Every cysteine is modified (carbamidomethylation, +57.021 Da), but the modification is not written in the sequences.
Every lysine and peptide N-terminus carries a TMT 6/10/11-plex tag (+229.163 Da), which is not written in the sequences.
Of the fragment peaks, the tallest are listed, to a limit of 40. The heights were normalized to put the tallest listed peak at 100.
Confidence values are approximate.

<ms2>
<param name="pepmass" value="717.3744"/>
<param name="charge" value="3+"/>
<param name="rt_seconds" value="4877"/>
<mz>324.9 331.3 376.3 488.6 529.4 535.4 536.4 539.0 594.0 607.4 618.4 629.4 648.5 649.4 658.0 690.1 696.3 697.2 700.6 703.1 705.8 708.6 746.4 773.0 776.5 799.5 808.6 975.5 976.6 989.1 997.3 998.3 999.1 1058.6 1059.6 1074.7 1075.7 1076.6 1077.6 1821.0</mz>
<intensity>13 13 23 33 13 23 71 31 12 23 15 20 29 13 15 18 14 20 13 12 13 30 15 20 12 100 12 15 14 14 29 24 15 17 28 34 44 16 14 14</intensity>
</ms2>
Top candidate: FSALQQAVPTESTDN(+0.98)RR
Confidence: 0.70
Measured neutral mass: 2149.101 Da
Marked peaks:
324.9: b4²⁺
331.3: y2
488.6: b7²⁺
535.4: b3
539.0: y9²⁺
648.5: b4
649.4: b4 iso1
776.5: b5
799.5: y14-H2O²⁺
808.6: y14²⁺
975.5: b7
1074.7: b8

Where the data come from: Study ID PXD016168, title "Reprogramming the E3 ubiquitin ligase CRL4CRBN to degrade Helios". Source species: Homo sapiens. Experimental condition: run type: fraction series; strain: Jurkat; material: cells; health: T-cell acute lymphoblastic leukemia cell line; time: 4 hours; tmt channels: vehicle (DMSO) x3, ALV1 1 µM, ALV2 1 µM; fraction: 13. Proteolysis: trypsin. Acquisition: CID on Orbitrap Fusion Lumos. The fragment scans are low resolution (about ±0.5 m/z).